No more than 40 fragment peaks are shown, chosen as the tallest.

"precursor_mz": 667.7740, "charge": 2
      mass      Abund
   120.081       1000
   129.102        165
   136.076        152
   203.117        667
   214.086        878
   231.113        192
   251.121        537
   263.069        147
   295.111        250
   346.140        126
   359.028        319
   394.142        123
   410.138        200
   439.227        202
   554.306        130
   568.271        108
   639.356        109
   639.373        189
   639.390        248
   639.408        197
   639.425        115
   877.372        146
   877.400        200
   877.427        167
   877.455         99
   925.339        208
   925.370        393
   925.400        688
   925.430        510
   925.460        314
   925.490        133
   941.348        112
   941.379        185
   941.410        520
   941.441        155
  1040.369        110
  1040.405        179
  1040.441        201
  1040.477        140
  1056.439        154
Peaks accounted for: immonium F at 120.081; y(7) at 925.400; b(2) at 295.111; y(3) at 439.227; y(8) at 1040.441; b(3) at 410.138; b(2)-CH4SO at 231.113; immonium Y at 136.076; b(3)-CH4SO at 346.140; y(4) at 568.271
Assignment: FM(ox)DPEMETRY - 0.85
Formula: C57H83N13O20S2
Precursor error: +1.2 ppm
Protein match: Adenylate cyclase type 3 (ADCY3, O60266)
Position in protein: 615-624
Species: Homo sapiens
Neutral mass: 1333.533 Da
Residues the ladder does not order: F1-M2, P4-M6, T8-Y10

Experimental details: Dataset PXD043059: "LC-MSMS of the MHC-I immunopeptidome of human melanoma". The biological source of the sample is Homo sapiens. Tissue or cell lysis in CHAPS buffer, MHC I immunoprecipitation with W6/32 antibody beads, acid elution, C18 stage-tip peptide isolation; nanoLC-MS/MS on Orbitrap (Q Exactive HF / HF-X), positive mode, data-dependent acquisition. Digestion protocol: none (no protease).